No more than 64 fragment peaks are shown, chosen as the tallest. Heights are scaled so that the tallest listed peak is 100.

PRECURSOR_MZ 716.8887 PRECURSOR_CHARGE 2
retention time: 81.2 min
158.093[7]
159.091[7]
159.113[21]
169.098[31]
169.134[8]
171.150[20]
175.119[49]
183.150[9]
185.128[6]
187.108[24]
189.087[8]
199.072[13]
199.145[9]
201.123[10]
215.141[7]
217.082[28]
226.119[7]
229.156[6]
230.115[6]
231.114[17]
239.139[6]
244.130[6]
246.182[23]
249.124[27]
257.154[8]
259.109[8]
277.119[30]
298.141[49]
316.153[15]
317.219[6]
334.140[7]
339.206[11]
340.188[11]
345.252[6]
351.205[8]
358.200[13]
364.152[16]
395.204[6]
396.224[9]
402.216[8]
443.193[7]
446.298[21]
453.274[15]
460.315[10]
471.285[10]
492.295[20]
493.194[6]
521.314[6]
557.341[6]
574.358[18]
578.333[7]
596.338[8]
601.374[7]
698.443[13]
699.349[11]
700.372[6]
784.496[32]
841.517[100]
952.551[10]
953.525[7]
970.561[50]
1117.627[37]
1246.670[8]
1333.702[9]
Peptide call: VSEFEGPIQTVVK
Certainty: secure, 99%
Molecular formula: C65H105N15O21
Theoretical neutral mass: 1431.7609 Da
Precursor error: +1.3 ppm
Share of listed intensity explained: 68%
Backbone bonds with an ion: 10 of 12
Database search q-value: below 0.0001
Fragment annotation:
  246.18 y2
  345.25 y3
  446.30 y4
  574.36 y5
  784.50 y7
  841.52 y8
  970.56 y9
  1117.63 y10
  1246.67 y11
  1333.70 y12
  187.11 b2
  316.15 b3
  229.16 y2-NH3
  952.55 y9-H2O
  953.53 y9-NH3
  169.10 b2-H2O
  298.14 b3-H2O
  159.11 a2
  171.15 internal-VV-CO
  189.09 internal-SE-CO
  199.07 internal-SE-H2O
  199.15 internal-VV
  201.12 internal-TV
  217.08 internal-SE
  230.12 internal-QT
  249.12 internal-EF-CO
  259.11 internal-EF-H2O
  277.12 internal-EF
  334.14 internal-FEG
  339.21 internal-PIQ
  364.15 internal-SEF
  396.22 internal-GPIQ
  493.19 internal-SEFE

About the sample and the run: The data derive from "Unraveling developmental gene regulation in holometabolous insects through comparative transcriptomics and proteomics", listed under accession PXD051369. This sample is of Bombyx mori origin. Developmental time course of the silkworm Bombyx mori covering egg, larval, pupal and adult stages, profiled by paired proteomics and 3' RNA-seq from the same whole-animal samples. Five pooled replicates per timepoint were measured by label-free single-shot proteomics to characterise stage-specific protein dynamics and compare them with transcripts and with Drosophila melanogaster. The sample: material: whole animal; time: pupa, day 3 post-pupation; stage: pupa. The digestion used trypsin. Mass spectrometer Orbitrap Exploris 480, fragmentation HCD.